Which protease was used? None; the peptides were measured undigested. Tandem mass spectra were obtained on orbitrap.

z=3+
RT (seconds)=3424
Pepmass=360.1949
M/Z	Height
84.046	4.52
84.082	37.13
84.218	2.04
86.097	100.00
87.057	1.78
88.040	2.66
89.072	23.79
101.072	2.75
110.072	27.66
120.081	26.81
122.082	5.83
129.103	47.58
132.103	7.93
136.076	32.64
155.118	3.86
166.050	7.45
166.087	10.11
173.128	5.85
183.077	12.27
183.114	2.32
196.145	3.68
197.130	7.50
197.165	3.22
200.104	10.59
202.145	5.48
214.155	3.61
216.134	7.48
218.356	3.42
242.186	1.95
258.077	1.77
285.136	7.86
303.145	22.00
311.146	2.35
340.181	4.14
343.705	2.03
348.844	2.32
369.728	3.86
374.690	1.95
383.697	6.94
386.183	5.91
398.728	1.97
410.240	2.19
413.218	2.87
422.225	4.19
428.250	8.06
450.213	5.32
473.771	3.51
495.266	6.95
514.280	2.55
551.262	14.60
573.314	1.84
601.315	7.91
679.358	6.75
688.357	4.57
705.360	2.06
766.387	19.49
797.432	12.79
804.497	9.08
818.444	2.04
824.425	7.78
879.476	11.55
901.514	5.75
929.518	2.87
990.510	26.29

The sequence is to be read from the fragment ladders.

Neutral mass 1077.563 Da (precursor m/z 360.1949, 3+).

Start at 19.018 (water plus a proton) and follow the y series from the C-terminus:
y1 166.087: +147.069 = F
y2 303.145: +137.058 = H
y3 450.213: +147.068 = F
y4 551.262: +101.049 = T
y5 679.358: +128.096 = K
y6 766.387: +87.029 = S
y7 879.476: +113.089 = L/I
Spacing between the final y ion and MH+: 199.09 = possibly A + Q

From these steps alone: [gap 199.09]LSKTFHF. Leu and Ile weigh the same, so both are written L.

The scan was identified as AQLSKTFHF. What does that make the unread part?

AQ accounts for the 199.09 gap (calc. 199.096).
Total: 1077.561 Da calculated, 1077.563 Da from the precursor.

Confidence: 99%
Fragment annotation:
mz,ion
84.046,immonium Q-NH3
84.082,immonium K-NH3
86.097,immonium L/I
101.072,immonium Q
110.072,immonium H
120.081,immonium F
166.087,y1
183.077,b2-NH3
200.104,b2
216.134,internal-SK
285.136,y2-H2O
303.145,y2
340.181,y5++
374.690,y6-H2O++
383.697,y6++
386.183,internal-TFH
450.213,y3
495.266,y8-H2O++
514.280,internal-KTFH
551.262,y4
679.358,y5
766.387,y6
879.476,y7
990.510,y8-NH3